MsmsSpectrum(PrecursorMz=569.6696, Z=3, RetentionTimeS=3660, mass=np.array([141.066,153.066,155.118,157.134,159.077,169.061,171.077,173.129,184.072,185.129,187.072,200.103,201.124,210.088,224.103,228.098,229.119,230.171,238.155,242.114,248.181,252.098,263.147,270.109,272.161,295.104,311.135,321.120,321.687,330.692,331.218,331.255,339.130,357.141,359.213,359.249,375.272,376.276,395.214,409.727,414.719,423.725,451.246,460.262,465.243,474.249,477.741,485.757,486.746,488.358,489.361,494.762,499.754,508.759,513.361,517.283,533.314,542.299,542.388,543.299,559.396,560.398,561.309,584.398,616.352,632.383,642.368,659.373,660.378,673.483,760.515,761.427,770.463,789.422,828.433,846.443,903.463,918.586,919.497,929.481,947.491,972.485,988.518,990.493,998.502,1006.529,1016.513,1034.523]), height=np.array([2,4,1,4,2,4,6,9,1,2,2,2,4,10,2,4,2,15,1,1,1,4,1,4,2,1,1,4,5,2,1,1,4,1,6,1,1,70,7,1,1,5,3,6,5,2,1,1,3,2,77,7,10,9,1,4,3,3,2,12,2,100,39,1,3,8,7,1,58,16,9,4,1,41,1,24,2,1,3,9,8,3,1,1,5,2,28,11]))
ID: (+229.16)-ETTVEGTSIALK(+229.16)
Conf.: secure, 99%
Other contenders: nothing close
Chemical formula: C69[13C]8H133N15[15N]2O25; Calculated mass: 1705.9868 Da; Mass error: +0.1 ppm; Matched intensity: 80%; Stretches of unproven order: none
Peak labels: 141.066 int(GT-H2O), 157.134 int(IA-CO), 159.077 int(GT), 169.061 int(EG-H2O), 173.129 int(TV-CO), 185.129 int(IA), 187.072 int(EG), 201.124 int(TV), 229.119 int(VE), 230.171 whole tag, 272.161 int(SIA), 331.218 a1, 359.213 b1, 359.249 y1-NH3, 376.276 y1, 460.262 b2, 489.361 y2, 533.314 a3, 542.388 y3-H2O, 543.299 b3-H2O, 560.398 y3, 561.309 b3, 632.383 a4, 642.368 b4-H2O, 660.378 b4, 673.483 y4, 760.515 y5, 761.427 a5, 789.422 b5, 828.433 b6-H2O, 846.443 b6, 918.586 y7, 919.497 a7, 929.481 b7-H2O, 947.491 b7, 1006.529 a8, 1016.513 b8-H2O, 1034.523 b8

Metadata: The sample under study is from Drosophila melanogaster. Sample conditions: run type: fraction series; strain: w1118; material: thorax (skeletal muscle), male; mixed conditions: age 1 week and 8 weeks; fraction: 13. Enzyme used for proteolysis: trypsin. Precursors were fragmented using HCD; instrument: Orbitrap Fusion.